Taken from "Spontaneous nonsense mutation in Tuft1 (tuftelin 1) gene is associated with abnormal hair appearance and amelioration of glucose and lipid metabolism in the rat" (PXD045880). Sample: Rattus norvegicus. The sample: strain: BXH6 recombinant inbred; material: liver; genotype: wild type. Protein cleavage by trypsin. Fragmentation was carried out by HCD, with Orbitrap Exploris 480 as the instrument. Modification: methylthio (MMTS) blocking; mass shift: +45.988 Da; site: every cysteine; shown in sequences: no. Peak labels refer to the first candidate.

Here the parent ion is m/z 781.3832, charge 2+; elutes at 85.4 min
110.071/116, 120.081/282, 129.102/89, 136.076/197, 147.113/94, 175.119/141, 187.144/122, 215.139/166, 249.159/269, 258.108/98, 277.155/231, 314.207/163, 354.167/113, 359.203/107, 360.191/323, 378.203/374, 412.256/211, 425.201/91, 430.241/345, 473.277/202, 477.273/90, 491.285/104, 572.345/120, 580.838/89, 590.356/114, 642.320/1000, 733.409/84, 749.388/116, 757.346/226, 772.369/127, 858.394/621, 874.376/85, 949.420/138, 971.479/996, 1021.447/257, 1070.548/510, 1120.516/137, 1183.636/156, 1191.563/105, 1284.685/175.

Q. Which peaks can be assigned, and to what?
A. y1 +K (147.113), y4 +PPA (412.256), y8 (874.376), y10 +VF (1120.516), y11 +A (1191.563), b2 +QE (258.108), b9 (1021.447), y1-H2O (129.102), b3-NH3 (354.167), b4-NH3 (425.201), p-H2O²⁺ (772.369), Imm-F (120.081)

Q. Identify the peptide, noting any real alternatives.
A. QELAVFCSPEPPAK (0.90)
Looks chimeric with: LYTLVLTDPDAPSR/2 at m/z 780.92, with y1 (175.119), b2 (277.155), y3 (359.203), b3 (378.203), y4 (430.241), b4 (491.285), b5 (590.356), y6 (642.320), y7 (757.346), y8 (858.394), y9 (971.479), y10 (1070.548), y11 (1183.636), y12 (1284.685)